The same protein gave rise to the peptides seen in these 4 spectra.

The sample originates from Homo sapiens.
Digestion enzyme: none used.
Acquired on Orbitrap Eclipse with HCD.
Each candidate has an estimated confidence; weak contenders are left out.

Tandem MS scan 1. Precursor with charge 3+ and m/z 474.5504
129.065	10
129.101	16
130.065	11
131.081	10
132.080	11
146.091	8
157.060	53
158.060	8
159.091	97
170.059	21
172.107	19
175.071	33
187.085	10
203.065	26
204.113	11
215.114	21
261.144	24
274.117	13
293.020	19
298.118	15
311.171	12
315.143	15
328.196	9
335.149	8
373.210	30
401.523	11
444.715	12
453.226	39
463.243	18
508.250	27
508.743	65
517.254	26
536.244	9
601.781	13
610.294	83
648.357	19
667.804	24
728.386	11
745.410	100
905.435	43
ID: SDWQC[Carbamidomethyl]PGKKRC[Carbamidomethyl]
Probability: 99%
Explained peaks:
159.091  immonium W
175.071  a_2
203.065  b_2
315.143  WQ internal
335.149  y_2
373.210  y_6^2+
444.715  y_7-NH3^2+
453.226  y_7^2+
463.243  y_3
508.743  y_8-NH3^2+
517.254  y_8^2+
601.781  y_9-NH3^2+
610.294  y_9^2+
648.357  y_5
667.804  y_10^2+
728.386  y_6-NH3
745.410  y_6
905.435  y_7

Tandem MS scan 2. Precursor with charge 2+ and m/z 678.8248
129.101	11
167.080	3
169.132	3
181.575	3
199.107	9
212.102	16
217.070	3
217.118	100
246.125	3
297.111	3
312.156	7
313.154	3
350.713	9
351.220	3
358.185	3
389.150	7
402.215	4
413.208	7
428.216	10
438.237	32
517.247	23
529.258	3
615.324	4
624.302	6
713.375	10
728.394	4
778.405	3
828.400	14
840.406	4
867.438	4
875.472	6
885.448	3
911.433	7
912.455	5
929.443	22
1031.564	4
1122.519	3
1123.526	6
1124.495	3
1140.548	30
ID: KC[Carbamidomethyl]LDPVDTPNPT
Probability: 99%
Explained peaks:
199.107  y_2-H2O
212.102  PN internal
217.118  y_2
312.156  DPV internal
313.154  y_3-H2O
389.150  C[Carbamidomethyl]LD internal
402.215  b_3
428.216  y_4
517.247  b_4
529.258  y_5
624.302  PVDTPN internal
713.375  b_6
828.400  b_7
840.406  y_8
911.433  b_8-H2O
929.443  b_8
1122.519  b_10-H2O
1123.526  b_10-NH3
1140.548  b_10

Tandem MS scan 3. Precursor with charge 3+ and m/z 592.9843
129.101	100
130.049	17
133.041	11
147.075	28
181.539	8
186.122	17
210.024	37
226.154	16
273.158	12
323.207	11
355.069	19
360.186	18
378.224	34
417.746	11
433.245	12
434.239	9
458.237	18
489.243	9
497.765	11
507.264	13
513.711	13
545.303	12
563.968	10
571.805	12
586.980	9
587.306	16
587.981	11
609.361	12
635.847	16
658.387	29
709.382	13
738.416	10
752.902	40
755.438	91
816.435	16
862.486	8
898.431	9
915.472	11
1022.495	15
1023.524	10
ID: SGKSFKAGVC[Carbamidomethyl]PPKKSAQ
Probability: 99%
Explained peaks:
130.049  y_1-NH3
133.041  immonium C(cam)
147.075  y_1
186.122  GK internal
226.154  PK internal
273.158  b_3
323.207  PPK internal
360.186  b_4
378.224  y_7^2+
433.245  y_4
434.239  SFKA internal
458.237  y_8^2+
489.243  b_5-H2O
507.264  b_5
571.805  y_11^2+
586.980  precursor-H2O^3+
587.306  precursor-NH3^3+
635.847  y_12^2+
658.387  y_6
709.382  y_13^2+
738.416  y_7-NH3
752.902  y_14^2+
755.438  y_7
862.486  b_9
898.431  y_8-NH3
915.472  y_8
1022.495  b_10

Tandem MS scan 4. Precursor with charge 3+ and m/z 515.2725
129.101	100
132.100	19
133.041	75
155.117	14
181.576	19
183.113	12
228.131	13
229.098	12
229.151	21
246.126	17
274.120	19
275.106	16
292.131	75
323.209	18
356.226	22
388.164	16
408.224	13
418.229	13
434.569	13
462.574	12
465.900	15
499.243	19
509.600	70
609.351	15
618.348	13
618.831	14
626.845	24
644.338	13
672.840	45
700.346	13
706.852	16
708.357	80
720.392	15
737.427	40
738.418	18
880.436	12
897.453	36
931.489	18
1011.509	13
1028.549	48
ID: KAGVC[Carbamidomethyl]PPKKSAQC[Carbamidomethyl]L
Probability: 99%
Explained peaks:
132.100  y_1
133.041  immonium C(cam)
183.113  b_2-NH3
228.131  AGV internal
274.120  y_2-H2O
292.131  y_2
323.209  PPK internal
356.226  b_4
388.164  AGVC[Carbamidomethyl] internal
499.243  b_5-NH3
509.600  precursor-NH3^3+
626.845  b_12^2+
644.338  y_11^2+
672.840  y_12^2+
706.852  b_13^2+
708.357  y_13^2+
931.489  y_8
1011.509  y_9-NH3
1028.549  y_9

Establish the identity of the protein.
Antileukoproteinase (SLPI, P03973).

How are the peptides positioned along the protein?
SGKSFKAGVCPPKKSAQ (26-42), KAGVCPPKKSAQCL (31-44), SDWQCPGKKRC (53-63), KCLDPVDTPNPT (71-82).

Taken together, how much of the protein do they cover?
32% of the protein: 42 of 132 residues.